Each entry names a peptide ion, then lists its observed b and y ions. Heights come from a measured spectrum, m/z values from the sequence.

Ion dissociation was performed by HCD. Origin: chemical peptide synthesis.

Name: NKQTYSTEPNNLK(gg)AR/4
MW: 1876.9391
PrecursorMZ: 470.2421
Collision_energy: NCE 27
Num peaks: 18
175.119 11 y1
246.156 19 y2
371.204 12 b3
463.762 100 y7++
472.251 21 b4
488.294 38 y3
578.807 4 y9++
582.270 3 b10++
601.378 9 y4
622.323 11 y10++
635.315 13 b5
639.291 9 b11++
715.421 9 y5
722.347 4 b6
829.464 8 y6
926.517 32 y7
952.437 3 b8
1055.559 4 y8

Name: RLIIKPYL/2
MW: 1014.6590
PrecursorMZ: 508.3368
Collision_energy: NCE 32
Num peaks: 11
132.102 2 y1
270.192 2 b2
295.165 14 y2
361.258 33 b6++
383.277 7 b3
392.218 28 y3
442.789 27 b7++
496.361 23 b4
520.313 4 y4
624.456 100 b5
884.572 2 b7

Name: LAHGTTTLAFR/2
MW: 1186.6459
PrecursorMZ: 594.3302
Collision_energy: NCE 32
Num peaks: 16
175.119 6 y1
185.128 2 b2
304.182 5 y5++
322.187 19 y2
379.209 3 b4
393.224 3 y3
480.257 3 b5
502.270 100 y9++
506.309 2 y4
537.788 16 y10++
607.356 5 y5
682.352 1 b7
708.404 9 y6
809.452 17 y7
866.473 75 y8
1003.532 8 y9

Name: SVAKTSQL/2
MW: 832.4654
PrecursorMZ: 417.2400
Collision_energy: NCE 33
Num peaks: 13
132.102 33 y1
187.108 65 b2
258.145 12 b3
260.160 12 y2
347.193 7 y3
386.240 2 b4
448.240 7 y4
487.287 8 b5
574.320 6 b6
576.335 15 y5
647.372 100 y6
702.378 5 b7
746.441 2 y7

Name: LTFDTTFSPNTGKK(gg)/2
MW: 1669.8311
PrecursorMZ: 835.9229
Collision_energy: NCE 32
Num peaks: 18
215.139 21 b2
261.156 18 y1
389.251 13 y2
446.272 24 y3
477.234 10 b4
547.320 19 y4
578.282 4 b5
661.363 8 y5
679.330 3 b6
728.857 3 y12++
758.416 100 y6
779.381 2 y13++
845.448 65 y7
992.516 37 y8
1093.564 31 y9
1194.611 20 y10
1309.638 19 y11
1456.707 9 y12

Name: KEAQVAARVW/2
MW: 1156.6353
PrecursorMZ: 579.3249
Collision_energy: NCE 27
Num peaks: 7
477.280 33 b9++
556.309 17 b5
602.341 67 y5
701.409 50 y6
829.468 33 y7
900.505 100 y8
1029.548 83 y9

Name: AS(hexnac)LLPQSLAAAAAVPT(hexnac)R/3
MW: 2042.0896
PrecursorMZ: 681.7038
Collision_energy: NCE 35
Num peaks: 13
175.119 11 y1
576.299 100 y3
675.367 22 y4
685.377 18 b5
746.404 27 y5
817.441 24 y6
888.479 25 y7
900.467 3 b7
959.516 19 y8
1030.553 24 y9
1143.637 5 y10
1230.669 19 y11
1455.780 61 y13